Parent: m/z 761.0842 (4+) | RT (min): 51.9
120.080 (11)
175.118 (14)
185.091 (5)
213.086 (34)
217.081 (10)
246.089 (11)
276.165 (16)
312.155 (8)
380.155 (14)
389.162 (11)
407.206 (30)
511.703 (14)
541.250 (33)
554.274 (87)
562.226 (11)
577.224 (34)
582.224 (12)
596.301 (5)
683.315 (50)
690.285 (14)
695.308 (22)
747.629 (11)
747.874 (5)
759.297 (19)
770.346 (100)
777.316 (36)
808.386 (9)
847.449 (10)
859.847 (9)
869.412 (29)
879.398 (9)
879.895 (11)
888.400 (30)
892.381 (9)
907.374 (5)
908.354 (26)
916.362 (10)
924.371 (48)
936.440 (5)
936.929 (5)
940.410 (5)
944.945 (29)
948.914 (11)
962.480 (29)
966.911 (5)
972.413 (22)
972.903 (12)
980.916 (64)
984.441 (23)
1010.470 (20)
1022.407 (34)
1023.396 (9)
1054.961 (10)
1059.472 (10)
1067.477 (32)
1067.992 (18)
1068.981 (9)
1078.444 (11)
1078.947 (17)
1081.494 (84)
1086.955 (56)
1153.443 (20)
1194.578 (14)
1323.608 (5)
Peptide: REM[+15.9949]EQSMNMLNSNHELPDVSEFMTR
Confidence in the match: almost certain
Not ruled out: none close
Modified residues: oxidation on M3; Molecular formula: C123H197N37O45S4; Theoretical neutral mass: 3040.3147 Da; Precursor error: -2.3 ppm; Explained intensity: 81%; Bond coverage: 18 of 24; Taxon: Homo sapiens; Neutral mass: 3040.308 Da
Fragment matches:
| m/z | ion |
|---|---|
| 770.346 | y6+ |
| 554.274 | y4+ |
| 1081.494 | y9+ |
| 980.916 | b16++ |
| 1086.955 | b18++ |
| 683.315 | y5+ |
| 924.371 | b15++ |
| 777.316 | b6+ |
| 1022.407 | b8+ |
| 213.086 | internal PD |
| 577.224 | b9++ |
| 541.250 | y9++ |
| 1067.477 | y18++ |
| 407.206 | y3+ |
| 888.400 | y15++ |
| 944.945 | y16++ |
| 869.412 | y7+ |
| 908.354 | b7+ |
| 984.441 | y8+ |
| 1010.470 | y17++ |
| 1153.443 | b9+ |
| 1078.947 | b18-NH3++ isotope |
| 276.165 | y2+ |
| 511.703 | b8++ |
| 1194.578 | y10+ |
| 380.155 | b6-H2O++ |
| 175.118 | y1+ |
| 690.285 | b5+ |
| 879.895 | y15-NH3++ |
| 562.226 | b4+ |
| 120.080 | immonium F |
| 1078.444 | b18-NH3++ |
| 389.162 | b6++ |
| 246.089 | internal MN |
| 217.081 | internal SE |
| 859.847 | b14++ |
| 879.398 | y15-H2O++ |
| 312.155 | internal PDV |
| 185.091 | internal PD-CO |
| 1323.608 | y11+ |

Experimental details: The sample was taken from Homo sapiens. enzyme=trypsin. Peptides were fragmented with HCD.